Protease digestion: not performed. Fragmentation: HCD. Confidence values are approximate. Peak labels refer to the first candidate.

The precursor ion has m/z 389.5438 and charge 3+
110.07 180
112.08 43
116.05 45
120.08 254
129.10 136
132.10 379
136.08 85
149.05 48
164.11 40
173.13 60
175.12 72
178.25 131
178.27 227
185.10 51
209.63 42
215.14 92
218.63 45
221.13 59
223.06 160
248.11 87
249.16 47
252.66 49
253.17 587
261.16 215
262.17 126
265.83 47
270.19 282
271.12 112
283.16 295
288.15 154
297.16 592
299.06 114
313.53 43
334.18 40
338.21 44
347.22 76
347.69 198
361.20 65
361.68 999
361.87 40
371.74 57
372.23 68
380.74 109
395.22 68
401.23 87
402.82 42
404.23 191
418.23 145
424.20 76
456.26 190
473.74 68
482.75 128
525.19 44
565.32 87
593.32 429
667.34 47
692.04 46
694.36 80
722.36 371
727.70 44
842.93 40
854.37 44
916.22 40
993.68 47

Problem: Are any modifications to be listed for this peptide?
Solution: No, nothing to report.

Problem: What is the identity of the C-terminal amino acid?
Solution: L/I = leucine or isoleucine.

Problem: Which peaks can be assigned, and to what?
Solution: 132.10 y1, 456.26 b4, 593.32 b5, 297.16 b5^2+, 722.36 b6, 361.68 b6^2+, 418.23 b7^2+, 482.75 b8^2+, 473.74 b8-H2O^2+, 565.32 a5, 694.36 a6, 110.07 Imm-H

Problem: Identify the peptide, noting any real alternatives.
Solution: DRLAHEIEAL
Conf.: almost certain

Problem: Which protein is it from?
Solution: Nardilysin (NRDC, O43847), residues 1051 to 1060.

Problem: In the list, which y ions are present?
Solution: y1.

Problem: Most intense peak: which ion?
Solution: The m/z 361.68 peak is b6^2+, meaning the first 6 residues (DRLAHE), charge 2+.

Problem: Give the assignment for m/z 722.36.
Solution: The signal at m/z 722.36 is annotated b6: the first 6 residues (DRLAHE), charge 1+.